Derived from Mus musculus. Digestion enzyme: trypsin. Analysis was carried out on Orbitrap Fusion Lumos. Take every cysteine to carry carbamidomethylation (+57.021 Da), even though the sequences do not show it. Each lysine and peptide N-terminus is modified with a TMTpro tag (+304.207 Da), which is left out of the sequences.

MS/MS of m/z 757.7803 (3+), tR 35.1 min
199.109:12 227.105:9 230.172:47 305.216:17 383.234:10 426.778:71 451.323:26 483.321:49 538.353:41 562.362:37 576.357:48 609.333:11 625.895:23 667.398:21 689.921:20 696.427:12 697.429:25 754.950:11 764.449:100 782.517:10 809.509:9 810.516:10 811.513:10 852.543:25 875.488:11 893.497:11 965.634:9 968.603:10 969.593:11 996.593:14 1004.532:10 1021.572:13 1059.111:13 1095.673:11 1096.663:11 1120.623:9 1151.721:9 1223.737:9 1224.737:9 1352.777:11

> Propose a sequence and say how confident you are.
KDIWVQEPESK
Certainty: very high, 99%
Other contenders: -

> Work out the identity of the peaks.
199.109 -> internal-EP-28, 227.105 -> internal-EP, 305.216 -> intact tag, 426.778 -> b2^2+, 451.323 -> y1, 483.321 -> b3^2+, 538.353 -> y2, 576.357 -> b4^2+, 625.895 -> b5^2+, 667.398 -> y3, 689.921 -> b6^2+, 764.449 -> y4, 852.543 -> b2, 875.488 -> y5-18, 893.497 -> y5, 965.634 -> b3, 1004.532 -> y6-17, 1120.623 -> y7, 1151.721 -> b4

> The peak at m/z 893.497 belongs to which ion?
That peak, m/z 893.497, is y5: the last 5 residues (EPESK), charge 1+.

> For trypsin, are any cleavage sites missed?
1: after K1.